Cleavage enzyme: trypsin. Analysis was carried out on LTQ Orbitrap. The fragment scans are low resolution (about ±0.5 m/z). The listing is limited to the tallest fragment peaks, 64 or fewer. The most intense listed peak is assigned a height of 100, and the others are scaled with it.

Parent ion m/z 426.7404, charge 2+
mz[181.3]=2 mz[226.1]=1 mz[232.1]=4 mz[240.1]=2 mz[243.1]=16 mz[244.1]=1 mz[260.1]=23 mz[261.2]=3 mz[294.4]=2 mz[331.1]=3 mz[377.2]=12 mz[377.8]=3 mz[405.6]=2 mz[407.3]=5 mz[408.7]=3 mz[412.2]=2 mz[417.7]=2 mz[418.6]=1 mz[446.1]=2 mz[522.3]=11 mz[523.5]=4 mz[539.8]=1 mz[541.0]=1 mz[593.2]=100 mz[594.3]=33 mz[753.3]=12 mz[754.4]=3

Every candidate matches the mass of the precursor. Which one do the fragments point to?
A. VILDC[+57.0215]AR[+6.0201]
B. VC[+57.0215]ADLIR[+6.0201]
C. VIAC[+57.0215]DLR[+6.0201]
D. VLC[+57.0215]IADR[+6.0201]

VC[+57.0215]ADLIR[+6.0201] (B).

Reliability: 0.99
Fragment ions: 181.3 = y1; 407.3 = y3; 522.3 = y4; 593.2 = y5; 753.3 = y6; 377.2 = y6(2+); 260.1 = b2; 331.1 = b3; 446.1 = b4; 243.1 = b2-NH3; 232.1 = a2; 523.5 = y4+i; 594.3 = y5+i; 754.4 = y6+i